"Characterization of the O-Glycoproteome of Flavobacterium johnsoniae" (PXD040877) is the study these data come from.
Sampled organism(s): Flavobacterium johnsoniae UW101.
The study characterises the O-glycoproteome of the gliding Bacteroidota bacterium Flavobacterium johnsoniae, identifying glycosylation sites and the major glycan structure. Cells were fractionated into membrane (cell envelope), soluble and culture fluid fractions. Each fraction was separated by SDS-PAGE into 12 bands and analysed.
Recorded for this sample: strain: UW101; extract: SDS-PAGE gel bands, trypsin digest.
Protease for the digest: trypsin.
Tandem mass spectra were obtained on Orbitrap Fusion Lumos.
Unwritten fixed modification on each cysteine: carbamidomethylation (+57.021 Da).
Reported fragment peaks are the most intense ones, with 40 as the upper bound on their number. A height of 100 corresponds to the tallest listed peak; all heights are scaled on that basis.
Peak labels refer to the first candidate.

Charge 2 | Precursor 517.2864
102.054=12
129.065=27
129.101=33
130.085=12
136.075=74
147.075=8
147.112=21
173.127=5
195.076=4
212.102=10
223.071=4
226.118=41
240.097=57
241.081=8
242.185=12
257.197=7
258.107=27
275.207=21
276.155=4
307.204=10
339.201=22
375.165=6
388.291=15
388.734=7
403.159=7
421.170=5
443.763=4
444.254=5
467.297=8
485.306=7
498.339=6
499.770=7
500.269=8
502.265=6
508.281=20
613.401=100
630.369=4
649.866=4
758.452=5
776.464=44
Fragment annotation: 102.05: a1, 129.10: y1-H2O, 130.09: y1-NH3, 136.08: Imm-Y, 147.11: y1, 226.12: internal PQ, 240.10: b2-H2O, 241.08: b2-NH3, 242.19: internal IK, 257.20: y2-H2O, 258.11: b2, 275.21: y2, 307.20: y5^2, 339.20: internal PQI, 388.29: y3, 388.73: y6^2, 403.16: b3-H2O, 421.17: b3, 444.25: y7-NH3^2, 467.30: internal PQIK, 498.34: y4-H2O, 502.27: internal YPQI, 508.28: parent-H2O^2, 613.40: y5, 776.46: y6
Peptide matches:
1) EQYPQIKK, secure
Mods: none; Elemental formula: C47H76N12O14; Theoretical neutral mass: 1032.5604 Da; Precursor error: -2.1 ppm; Intensity explained: 84%; Backbone bonds with an ion: 5 of 7; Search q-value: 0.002; Organism: Flavobacterium johnsoniae; Observed mass: 1032.558 Da; Residues the ladder does not order: E1-Q2, P4-Q5